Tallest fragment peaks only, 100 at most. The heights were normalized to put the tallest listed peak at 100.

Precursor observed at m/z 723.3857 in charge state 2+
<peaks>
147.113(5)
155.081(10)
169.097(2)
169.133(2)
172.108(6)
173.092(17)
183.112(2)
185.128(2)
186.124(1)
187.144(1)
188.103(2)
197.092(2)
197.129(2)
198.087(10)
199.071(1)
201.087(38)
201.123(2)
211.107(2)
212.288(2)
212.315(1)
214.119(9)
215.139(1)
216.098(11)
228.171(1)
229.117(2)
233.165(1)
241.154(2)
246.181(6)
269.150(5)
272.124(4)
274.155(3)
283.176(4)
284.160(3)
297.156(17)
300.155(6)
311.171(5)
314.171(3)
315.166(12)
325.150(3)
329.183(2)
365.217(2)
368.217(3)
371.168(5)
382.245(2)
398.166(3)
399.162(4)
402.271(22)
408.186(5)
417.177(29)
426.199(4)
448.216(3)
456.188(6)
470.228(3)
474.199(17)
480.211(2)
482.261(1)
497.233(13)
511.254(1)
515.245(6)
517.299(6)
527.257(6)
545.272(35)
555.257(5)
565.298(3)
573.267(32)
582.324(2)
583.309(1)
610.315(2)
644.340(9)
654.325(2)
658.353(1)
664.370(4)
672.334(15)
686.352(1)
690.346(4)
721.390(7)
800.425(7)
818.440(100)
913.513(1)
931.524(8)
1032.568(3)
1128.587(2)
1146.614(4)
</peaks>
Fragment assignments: 147.113 -> y1+ +K; 246.181 -> y2+ +V; 402.271 -> y4+ +GV; 517.299 -> y5+ +D; 664.370 -> y6+ +F; 721.390 -> y7+ +G; 818.440 -> y8+ +P; 931.524 -> y9+ +I; 1032.568 -> y10+ +T; 1146.614 -> y11+ +N; 201.087 -> b2+ +AE; 300.155 -> b3+ +V; 515.245 -> b5+ +NT; 228.171 -> y2-H2O+; 800.425 -> y8-H2O+; 913.513 -> y9-H2O+; 565.298 -> y11-NH3++; 497.233 -> b5-H2O+; 610.315 -> b6-H2O+; 173.092 -> a2+; 155.081 -> internal PG; 186.124 -> internal VN-CO; 187.144 -> internal TI-CO; 188.103 -> internal NT-CO; 197.129 -> internal TI-H2O; 198.087 -> internal NT-H2O; 201.123 -> internal EV-CO; 211.107 -> internal EV-H2O; 214.119 -> internal VN; 215.139 -> internal TI; 216.098 -> internal NT; 229.117 -> internal EV; 272.124 -> internal DGV; 297.156 -> internal VNT-H2O; 311.171 -> internal NTI-H2O; 315.166 -> internal VNT; 329.183 -> internal NTI; 417.177 -> internal PGFD; 474.199 -> internal PGFDG; 573.267 -> internal PGFDGV
Suggested sequence: AEVNTIPGFDGVVK
Match confidence: secure
PTMs: none
Chemical formula: C65H104N16O21
Calculated mass: 1444.7562 Da
Precursor error: +0.5 ppm
Share of listed intensity explained: 71%
Bond coverage: 11 of 13
Organism: Homo sapiens
Precursor neutral mass: 1444.757 Da
Stretches of unproven order: A1-E2, G11-V12

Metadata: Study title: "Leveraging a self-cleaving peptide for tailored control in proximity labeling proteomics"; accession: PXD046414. Sample source (organism): Homo sapiens. The sample was digested using trypsin. Instrument: Q Exactive HF. Processing: isotope clusters collapsed and converted to charge 1; other peaks left as measured.